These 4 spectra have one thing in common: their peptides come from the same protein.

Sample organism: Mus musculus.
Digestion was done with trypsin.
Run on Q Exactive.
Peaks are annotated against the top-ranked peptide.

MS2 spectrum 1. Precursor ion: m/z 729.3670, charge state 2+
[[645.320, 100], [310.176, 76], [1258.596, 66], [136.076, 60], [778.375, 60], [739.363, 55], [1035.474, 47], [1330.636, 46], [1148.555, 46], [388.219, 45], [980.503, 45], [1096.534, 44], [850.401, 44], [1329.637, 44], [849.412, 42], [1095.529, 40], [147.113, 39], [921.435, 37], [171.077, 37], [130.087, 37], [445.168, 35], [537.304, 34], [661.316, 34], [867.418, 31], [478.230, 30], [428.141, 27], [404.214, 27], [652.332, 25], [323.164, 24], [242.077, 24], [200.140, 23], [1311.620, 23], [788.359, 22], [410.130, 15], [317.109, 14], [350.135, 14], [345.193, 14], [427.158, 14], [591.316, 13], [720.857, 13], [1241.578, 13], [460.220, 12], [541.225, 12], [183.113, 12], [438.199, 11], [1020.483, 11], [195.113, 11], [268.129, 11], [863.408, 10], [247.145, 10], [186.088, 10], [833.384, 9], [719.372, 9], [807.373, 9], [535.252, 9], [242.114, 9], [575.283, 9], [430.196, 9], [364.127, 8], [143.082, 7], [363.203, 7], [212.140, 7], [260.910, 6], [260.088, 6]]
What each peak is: y1 +K = 147.113; y2 +Y = 310.176; y4 +NL = 537.304; y5 +D = 652.332; y6 +S = 739.363; y7 +Q = 867.418; y8 +L = 980.503; y9 +D = 1095.529; y10 +Y = 1258.596; y11 +A = 1329.637; b2 +KA = 200.140; b3 +Y = 363.203; b4 +D = 478.230; b5 +L = 591.316; b6 +Q = 719.372; b8 +SD = 921.435; b9 +N = 1035.474; b10 +L = 1148.555; b11 +Y = 1311.620; y1-NH3 = 130.087; y7-H2O = 849.412; y7-NH3 = 850.401; y10-NH3 = 1241.578; b2-NH3 = 183.113; b3-H2O = 345.193; b4-H2O = 460.220; precursor-NH3²⁺ = 720.857; internal SDN = 317.109; internal AYD = 350.135; internal SDNL = 430.196; internal QSDN = 445.168; immonium Y = 136.076; y9 iso1 = 1096.534; y11 iso1 = 1330.636
Interpretation: KAYDLQSDNLYK, probability 0.99

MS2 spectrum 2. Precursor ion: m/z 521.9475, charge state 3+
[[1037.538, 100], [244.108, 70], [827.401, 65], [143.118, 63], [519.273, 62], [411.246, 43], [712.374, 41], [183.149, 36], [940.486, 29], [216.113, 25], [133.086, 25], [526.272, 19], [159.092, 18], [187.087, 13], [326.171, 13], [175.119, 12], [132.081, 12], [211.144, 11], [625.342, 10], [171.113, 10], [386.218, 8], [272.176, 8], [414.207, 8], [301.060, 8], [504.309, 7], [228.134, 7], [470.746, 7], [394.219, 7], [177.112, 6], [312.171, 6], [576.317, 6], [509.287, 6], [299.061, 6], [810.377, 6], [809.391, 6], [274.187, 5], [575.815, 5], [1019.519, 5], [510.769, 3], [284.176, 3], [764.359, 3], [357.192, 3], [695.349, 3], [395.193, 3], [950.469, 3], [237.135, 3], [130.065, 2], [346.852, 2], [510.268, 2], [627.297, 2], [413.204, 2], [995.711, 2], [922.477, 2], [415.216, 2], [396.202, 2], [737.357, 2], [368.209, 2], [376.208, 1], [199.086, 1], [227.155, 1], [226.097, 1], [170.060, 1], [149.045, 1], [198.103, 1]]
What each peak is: y1 +R = 175.119; y2 +V = 274.187; y3 +H = 411.246; y4 +D = 526.272; y5 +V = 625.342; y6 +S = 712.374; y7 +D = 827.401; y8 +L = 940.486; y8²⁺ = 470.746; y9 +P = 1037.538; y9²⁺ = 519.273; y10²⁺ +I = 575.815; b2 +GI = 171.113; b3 +G = 228.134; y3-NH3 = 394.219; y7-H2O = 809.391; y7-NH3 = 810.377; y8-H2O = 922.477; y9-H2O = 1019.519; y9-H2O²⁺ = 510.268; b4-H2O = 396.202; b5-H2O = 509.287; a2 = 143.118; internal IP-CO = 183.149; internal IP = 211.144; internal GW-CO = 216.113; internal HV = 237.135; internal GW = 244.108; internal PLD = 326.171; internal IGW = 357.192; internal PLDS = 413.204; internal LDSV = 415.216; internal PLDSVD = 627.297; immonium W = 159.092; y10²⁺ iso1 = 576.317
Interpretation: GIGWIPLDSVDHVR, probability 0.99

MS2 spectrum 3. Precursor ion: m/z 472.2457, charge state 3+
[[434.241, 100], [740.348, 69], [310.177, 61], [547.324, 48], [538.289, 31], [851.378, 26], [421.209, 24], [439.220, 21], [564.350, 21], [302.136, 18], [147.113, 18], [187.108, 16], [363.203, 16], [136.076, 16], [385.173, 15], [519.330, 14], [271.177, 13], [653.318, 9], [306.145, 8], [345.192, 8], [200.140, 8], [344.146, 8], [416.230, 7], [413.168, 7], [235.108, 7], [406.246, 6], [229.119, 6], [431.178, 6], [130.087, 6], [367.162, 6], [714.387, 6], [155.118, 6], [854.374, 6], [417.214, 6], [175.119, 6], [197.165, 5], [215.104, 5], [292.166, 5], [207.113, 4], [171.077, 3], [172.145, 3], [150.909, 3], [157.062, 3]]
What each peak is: y1 +K = 147.113; y2 +Y = 310.177; y3 +E = 439.220; y4 +V = 538.289; y5 +D = 653.318; y6 +S = 740.348; b2 +KA = 200.140; b3 +Y = 363.203; b4 +A = 434.241; b5 +L = 547.324; y1-NH3 = 130.087; y2-H2O = 292.166; y3-H2O = 421.209; y7-NH3 = 851.378; b3-H2O = 345.192; b4-H2O = 416.230; b4-NH3 = 417.214; a2 = 172.145; a4 = 406.246; a5 = 519.330; internal DV-CO = 187.108; internal AY-CO = 207.113; internal DV = 215.104; internal VE = 229.119; internal AY = 235.108; internal SDV = 302.136; internal AYA = 306.145; internal DVE = 344.146; internal SDVE = 431.178; immonium Y = 136.076
Interpretation: KAYALQSDVEYK, probability 0.99

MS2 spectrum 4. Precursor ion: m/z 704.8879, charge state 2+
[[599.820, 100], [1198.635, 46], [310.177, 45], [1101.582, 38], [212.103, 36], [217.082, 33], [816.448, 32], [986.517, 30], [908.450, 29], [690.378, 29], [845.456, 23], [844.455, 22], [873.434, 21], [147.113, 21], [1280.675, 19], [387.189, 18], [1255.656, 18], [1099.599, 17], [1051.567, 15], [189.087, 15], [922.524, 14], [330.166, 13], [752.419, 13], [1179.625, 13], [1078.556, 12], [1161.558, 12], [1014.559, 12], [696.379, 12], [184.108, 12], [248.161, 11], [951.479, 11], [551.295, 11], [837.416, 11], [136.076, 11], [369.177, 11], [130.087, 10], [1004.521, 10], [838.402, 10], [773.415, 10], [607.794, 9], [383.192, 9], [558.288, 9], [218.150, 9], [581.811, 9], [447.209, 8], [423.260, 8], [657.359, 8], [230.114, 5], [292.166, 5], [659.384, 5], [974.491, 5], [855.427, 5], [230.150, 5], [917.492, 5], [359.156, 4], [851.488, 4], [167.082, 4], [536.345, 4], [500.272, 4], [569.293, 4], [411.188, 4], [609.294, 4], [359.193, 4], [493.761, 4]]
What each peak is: y1 +K = 147.113; y2 +Y = 310.177; y3 +I = 423.260; y4 +L = 536.345; y6 +SE = 752.419; y7 +V = 851.488; y8 +A = 922.524; y9 +E = 1051.567; y10 +Q = 1179.625; y11 +T = 1280.675; b2 +KT = 230.150; b5 +QEA = 558.288; b6 +V = 657.359; b8 +SE = 873.434; b9 +L = 986.517; b9²⁺ = 493.761; b10 +I = 1099.599; y1-NH3 = 130.087; y2-H2O = 292.166; b8-H2O = 855.427; precursor-NH3²⁺ = 696.379; internal TQE = 359.156; immonium Y = 136.076
Interpretation: KTQEAVSELIYK, probability 0.99
Another precursor seems to contribute: SEIGIAM(ox)GSGTAVAK/2 at m/z 704.36, with b2 = 217.082; y2 = 218.150; b3 = 330.166; b4 = 387.189; b5 = 500.272; y8 = 690.378; y9 = 837.416; y10 = 908.450; y12 = 1078.556

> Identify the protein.
Nebulin (Neb, A0A571BF58).